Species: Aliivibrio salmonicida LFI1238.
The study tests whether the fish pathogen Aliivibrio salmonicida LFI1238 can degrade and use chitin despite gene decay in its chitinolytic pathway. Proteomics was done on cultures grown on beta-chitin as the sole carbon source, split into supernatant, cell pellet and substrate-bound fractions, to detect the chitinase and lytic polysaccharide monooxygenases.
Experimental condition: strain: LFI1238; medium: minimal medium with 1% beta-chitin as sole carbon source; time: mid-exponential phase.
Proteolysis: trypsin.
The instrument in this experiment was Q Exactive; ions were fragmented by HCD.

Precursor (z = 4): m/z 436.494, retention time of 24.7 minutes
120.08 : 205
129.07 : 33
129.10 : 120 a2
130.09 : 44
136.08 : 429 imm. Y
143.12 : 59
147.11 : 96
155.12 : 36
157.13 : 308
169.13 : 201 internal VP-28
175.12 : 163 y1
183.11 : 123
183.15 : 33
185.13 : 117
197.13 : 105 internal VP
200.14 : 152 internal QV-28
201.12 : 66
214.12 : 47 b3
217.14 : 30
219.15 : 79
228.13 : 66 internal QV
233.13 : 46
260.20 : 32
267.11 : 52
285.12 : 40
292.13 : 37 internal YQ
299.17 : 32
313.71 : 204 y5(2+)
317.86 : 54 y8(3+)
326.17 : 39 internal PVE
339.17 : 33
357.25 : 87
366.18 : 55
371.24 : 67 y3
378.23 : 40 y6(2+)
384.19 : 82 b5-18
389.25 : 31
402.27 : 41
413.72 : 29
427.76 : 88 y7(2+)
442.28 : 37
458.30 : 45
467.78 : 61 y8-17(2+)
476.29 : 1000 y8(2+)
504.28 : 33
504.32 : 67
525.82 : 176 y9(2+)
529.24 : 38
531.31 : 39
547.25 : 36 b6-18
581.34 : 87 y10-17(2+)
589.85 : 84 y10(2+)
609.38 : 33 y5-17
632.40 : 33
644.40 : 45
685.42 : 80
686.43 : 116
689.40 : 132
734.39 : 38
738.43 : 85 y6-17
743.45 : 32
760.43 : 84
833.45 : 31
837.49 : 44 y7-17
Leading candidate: VGGSTYQVPVEVRPVR
Probability correct: 99%
Modified residues: none | Elemental formula: C77H127N23O23 | Share of listed intensity explained: 58% | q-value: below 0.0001 | Protein: Small ribosomal subunit protein uS7 (rpsG, B6EPR6) | Location: 80-95 | Observed mass: 1741.947 Da | Stretches of unproven order: V1-G3, S4-Y6, V12-R13, P14-V15
Probable second peptide in the scan: ALNITPIK/2 at m/z 435.28, with 147.11: y1, 185.13: b2, 260.20: y2, 299.17: b3, 357.25: y3, 458.30: y4, 685.42: y6